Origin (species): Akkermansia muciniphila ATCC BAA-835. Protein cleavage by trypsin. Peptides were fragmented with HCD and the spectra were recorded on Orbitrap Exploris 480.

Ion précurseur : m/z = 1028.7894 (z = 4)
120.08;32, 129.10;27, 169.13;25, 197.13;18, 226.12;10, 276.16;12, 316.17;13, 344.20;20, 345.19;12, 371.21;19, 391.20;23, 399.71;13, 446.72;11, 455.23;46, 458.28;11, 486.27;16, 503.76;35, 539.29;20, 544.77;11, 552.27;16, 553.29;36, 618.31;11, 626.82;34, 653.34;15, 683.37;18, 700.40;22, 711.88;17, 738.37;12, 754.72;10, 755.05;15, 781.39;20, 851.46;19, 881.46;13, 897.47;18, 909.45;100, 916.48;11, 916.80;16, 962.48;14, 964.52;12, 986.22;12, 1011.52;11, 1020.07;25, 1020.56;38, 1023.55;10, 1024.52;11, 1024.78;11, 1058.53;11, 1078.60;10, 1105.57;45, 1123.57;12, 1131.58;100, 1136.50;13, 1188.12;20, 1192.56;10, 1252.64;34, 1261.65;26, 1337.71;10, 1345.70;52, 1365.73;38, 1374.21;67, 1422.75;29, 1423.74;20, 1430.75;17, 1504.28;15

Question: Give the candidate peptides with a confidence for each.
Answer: DRVPANQQPVFIGPAFLPEIHAAEDVHQAILSVFEKE
Estimated confidence: 0.99

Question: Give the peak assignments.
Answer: 909.45 = b8+, 1131.58 = y20++, 1374.21 = y25++, 1345.70 = y24++, 455.23 = b8++, 1105.57 = b10+, 1365.73 = b12+, 553.29 = b10++, 503.76 = b9++, 1252.64 = b11+, 626.82 = b11++, 120.08 = immonium F, 1422.75 = b13+, 1261.65 = y22++, 169.13 = VP-CO internal, 391.20 = b7++, 781.39 = b7+, 1188.12 = y21++, 539.29 = b5+, 344.20 = PVF internal, 371.21 = b3+, 851.46 = y7+, 683.37 = b12++, 197.13 = VP internal, 897.47 = y24+++, 1430.75 = y26++, 711.88 = b13++, 552.27 = y4+, 1504.28 = y27++, 653.34 = b6+, 755.05 = y20+++ M+1, 881.46 = a8+, 316.17 = PAF internal, 276.16 = y2+, 738.37 = y6+, 964.52 = y8+, 916.48 = y25+++, 1024.52 = parent-NH3++++, 618.31 = b11-NH3++, 544.77 = b10-NH3++, 446.72 = b8-NH3++, 754.72 = y20+++, 226.12 = b4-NH3++

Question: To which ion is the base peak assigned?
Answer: The annotation at m/z 909.45 is b8+, which stands for the first 8 residues (DRVPANQQ), charge 1+.